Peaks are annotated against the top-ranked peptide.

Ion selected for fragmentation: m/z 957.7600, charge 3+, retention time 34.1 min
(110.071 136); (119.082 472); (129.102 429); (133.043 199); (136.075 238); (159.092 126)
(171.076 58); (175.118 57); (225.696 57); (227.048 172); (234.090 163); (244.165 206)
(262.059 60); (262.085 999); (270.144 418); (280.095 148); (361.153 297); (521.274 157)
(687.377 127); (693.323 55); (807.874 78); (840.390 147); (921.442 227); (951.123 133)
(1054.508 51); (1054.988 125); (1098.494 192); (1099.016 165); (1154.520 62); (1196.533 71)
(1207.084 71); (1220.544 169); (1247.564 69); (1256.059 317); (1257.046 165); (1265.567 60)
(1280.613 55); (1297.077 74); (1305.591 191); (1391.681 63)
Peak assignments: 280.095 = y2 +C[Carbamidomethyl]T, 521.274 = y4 +KL, 693.323 = y6 +GD, 840.390 = y7 +F, 1054.508 = y9 +TL, 1391.681 = y12 +SLH, 1054.988 = y18++, 1098.494 = y19++ +S, 1220.544 = y21++ +DE, 1256.059 = y22++ +A, 1305.591 = y23++ +V, 262.085 = b2 +TC[Carbamidomethyl], 361.153 = b3 +V, 1154.520 = y20-NH3++, 1297.077 = y23-NH3++, 234.090 = a2, 110.071 = imm. H, 133.043 = imm. C(cam)
Peptide call: TC[Carbamidomethyl]VADESAENC[Carbamidomethyl]DKSLHTLFGDKLC[Carbamidomethyl]T (high)
Modifications: carbamidomethylation on C2, carbamidomethylation on C11 and carbamidomethylation on C24; Elemental formula: C117H187N33O45S3; Calculated mass: 2870.2521 Da; Matched intensity: 50%; Residues whose order the peaks leave open: T1-C2, D5-E6, A8-K13, S14-H16, T17-L18, G20-D21, K22-L23, C24-T25

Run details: The sample originates from Homo sapiens. Sample details: material: urine; clinical group: healthy; extract: protein fraction (ultrafiltration retentate, digested); fraction: fraction 7-9; method: LC-MS/MS, Q Exactive. For these spectra the fragmentation method was HCD.